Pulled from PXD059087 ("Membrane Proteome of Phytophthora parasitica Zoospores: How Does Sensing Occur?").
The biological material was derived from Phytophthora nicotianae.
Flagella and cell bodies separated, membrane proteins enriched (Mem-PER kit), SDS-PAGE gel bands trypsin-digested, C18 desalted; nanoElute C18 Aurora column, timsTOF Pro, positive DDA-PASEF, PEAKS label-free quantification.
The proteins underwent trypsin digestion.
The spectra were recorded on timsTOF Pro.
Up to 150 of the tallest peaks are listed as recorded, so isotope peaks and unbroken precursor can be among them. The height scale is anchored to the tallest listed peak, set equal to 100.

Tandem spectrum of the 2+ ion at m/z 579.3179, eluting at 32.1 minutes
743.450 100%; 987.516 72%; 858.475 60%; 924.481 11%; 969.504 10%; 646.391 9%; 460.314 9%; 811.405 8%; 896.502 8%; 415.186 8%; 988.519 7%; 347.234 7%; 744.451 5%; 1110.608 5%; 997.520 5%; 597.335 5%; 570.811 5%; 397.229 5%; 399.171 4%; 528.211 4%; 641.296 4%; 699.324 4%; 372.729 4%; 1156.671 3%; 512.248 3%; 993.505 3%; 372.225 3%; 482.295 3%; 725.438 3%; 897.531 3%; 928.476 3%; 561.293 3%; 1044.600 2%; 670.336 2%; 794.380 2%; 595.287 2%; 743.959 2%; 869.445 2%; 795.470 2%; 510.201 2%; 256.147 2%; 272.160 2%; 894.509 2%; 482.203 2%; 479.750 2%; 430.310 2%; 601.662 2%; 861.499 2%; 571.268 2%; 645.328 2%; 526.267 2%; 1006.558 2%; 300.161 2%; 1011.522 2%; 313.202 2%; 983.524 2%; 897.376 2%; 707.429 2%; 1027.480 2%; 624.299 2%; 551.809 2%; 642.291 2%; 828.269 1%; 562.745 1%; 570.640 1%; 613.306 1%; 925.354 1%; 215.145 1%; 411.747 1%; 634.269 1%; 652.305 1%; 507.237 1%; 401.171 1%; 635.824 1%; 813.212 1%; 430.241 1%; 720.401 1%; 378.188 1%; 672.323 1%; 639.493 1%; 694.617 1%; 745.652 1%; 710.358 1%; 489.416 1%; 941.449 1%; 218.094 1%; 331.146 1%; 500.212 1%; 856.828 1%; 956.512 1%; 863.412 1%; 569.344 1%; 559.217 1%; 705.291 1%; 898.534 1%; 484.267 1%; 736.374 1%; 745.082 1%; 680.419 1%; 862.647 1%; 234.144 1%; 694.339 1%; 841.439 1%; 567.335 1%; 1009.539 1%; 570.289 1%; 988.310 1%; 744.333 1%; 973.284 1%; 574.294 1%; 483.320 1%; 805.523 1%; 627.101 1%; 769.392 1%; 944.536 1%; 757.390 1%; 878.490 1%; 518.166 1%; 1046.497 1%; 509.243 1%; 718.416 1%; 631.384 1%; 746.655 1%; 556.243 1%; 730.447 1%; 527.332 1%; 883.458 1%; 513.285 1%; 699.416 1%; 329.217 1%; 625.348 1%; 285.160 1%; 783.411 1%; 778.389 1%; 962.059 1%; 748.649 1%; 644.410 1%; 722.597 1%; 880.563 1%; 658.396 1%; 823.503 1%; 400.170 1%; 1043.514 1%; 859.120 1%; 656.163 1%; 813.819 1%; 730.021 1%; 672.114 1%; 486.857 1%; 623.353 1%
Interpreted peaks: 743.450 [y6] | 987.516 [y8] | 858.475 [y7] | 924.481 [b8] | 969.504 [y8-H2O] | 646.391 [y5] | 460.314 [y4] | 811.405 [b7] | 415.186 [b4] | 988.519 [y8 M+1] | 347.234 [y3] | 744.451 [y6 M+1] | 570.811 [precursor-NH3++] | 399.171 [internal DPW] | 528.211 [internal EDPW] | 993.505 [b9-H2O] | 372.225 [y6++] | 725.438 [y6-H2O] | 272.160 [a3] | 300.161 [b3] | 1011.522 [b9] | 983.524 [a9] | 234.144 [y2] | 841.439 [y7-NH3] | 329.217 [y3-H2O] | 783.411 [a7]
Top candidate: GLEDPWILSK 0.99
Elemental formula: C54H84N12O16
Mass error: +7.3 ppm
Bond coverage: 8 of 9
Order taken from the database: G1-L2